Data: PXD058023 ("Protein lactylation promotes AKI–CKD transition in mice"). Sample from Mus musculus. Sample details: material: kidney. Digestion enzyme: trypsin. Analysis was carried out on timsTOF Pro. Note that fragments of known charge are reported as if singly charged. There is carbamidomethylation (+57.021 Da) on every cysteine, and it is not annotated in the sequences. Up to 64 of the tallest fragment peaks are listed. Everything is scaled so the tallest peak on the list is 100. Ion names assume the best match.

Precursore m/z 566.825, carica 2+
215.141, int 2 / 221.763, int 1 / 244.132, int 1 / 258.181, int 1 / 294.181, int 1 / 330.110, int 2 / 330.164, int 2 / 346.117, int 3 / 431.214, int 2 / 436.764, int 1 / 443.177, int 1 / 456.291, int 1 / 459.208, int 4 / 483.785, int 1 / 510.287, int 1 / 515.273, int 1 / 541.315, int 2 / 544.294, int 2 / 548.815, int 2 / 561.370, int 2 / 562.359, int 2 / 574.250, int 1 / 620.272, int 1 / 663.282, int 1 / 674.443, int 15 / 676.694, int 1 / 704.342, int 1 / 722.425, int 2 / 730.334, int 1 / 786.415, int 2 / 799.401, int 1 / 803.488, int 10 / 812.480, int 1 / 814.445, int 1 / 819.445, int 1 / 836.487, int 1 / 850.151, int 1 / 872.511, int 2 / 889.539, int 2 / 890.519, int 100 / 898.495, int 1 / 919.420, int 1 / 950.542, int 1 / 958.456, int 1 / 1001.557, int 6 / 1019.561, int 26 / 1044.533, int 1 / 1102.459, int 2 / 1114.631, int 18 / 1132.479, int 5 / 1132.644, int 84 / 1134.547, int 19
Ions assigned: y5 at 674.443, y6 at 803.488, y7 at 890.519, y8 at 1019.561, y8²⁺ at 510.287, b3 at 330.164, b4 at 459.208, b6 at 786.415, y7-H2O at 872.511, y8-H2O at 1001.557, a2 at 215.141, a4 at 431.214, p at 1132.644, internal-SELK(+86.04) at 544.294
Proposed peptide: LESELK(+86.04)SLK (likely, 80%) / LESELKSLK(+86.04) (long shot, 10%)
Neutral mass: 1131.635 Da